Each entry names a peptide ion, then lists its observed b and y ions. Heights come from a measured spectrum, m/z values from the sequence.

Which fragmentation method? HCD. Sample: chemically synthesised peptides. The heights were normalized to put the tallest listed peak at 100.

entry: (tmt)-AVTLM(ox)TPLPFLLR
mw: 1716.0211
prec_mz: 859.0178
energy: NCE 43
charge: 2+
peakList:
  - [175.119, 48, "y1+"]
  - [288.203, 8, "y2+"]
  - [301.207, 100, "b1+"]
  - [400.276, 58, "b2+"]
  - [401.287, 5, "y3+"]
  - [501.323, 54, "b3+"]
  - [548.355, 1, "y4+"]
  - [614.407, 33, "b4+"]
  - [645.408, 21, "y5+"]
  - [758.492, 2, "y6+"]
  - [761.443, 7, "b5+"]
  - [855.545, 74, "y7+"]
  - [862.491, 7, "b6+"]
  - [956.593, 15, "y8+"]
  - [1072.627, 3, "b8+"]

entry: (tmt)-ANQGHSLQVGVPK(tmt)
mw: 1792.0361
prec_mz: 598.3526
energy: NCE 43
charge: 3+
peakList:
  - [237.168, 3, "y2++"]
  - [301.207, 5, "b1+"]
  - [369.198, 39, "b5++"]
  - [376.276, 19, "y1+"]
  - [412.714, 50, "b6++"]
  - [415.250, 9, "b2+"]
  - [469.256, 7, "b7++"]
  - [473.328, 100, "y2+"]
  - [533.286, 7, "b8++"]
  - [543.309, 16, "b3+"]
  - [572.397, 2, "y3+"]
  - [600.330, 47, "b4+"]
  - [629.418, 11, "y4+"]
  - [709.391, 5, "b12++"]
  - [728.487, 5, "y5+"]
  - [737.389, 5, "b5+"]
  - [824.421, 3, "b6+"]
  - [937.505, 1, "b7+"]

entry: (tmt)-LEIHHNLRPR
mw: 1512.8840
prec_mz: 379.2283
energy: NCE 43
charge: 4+
peakList:
  - [175.119, 57, "y1+"]
  - [264.824, 7, "y6+++"]
  - [271.182, 5, "y4++"]
  - [272.172, 38, "y2+"]
  - [310.511, 10, "y7+++"]
  - [328.204, 16, "y5++"]
  - [343.254, 76, "b1+"]
  - [396.733, 47, "y6++"]
  - [465.262, 9, "y7++"]
  - [472.297, 100, "b2+"]
  - [541.357, 4, "y4+"]
  - [585.381, 14, "b3+"]
  - [655.400, 10, "y5+"]
  - [722.440, 7, "b4+"]
  - [792.459, 5, "y6+"]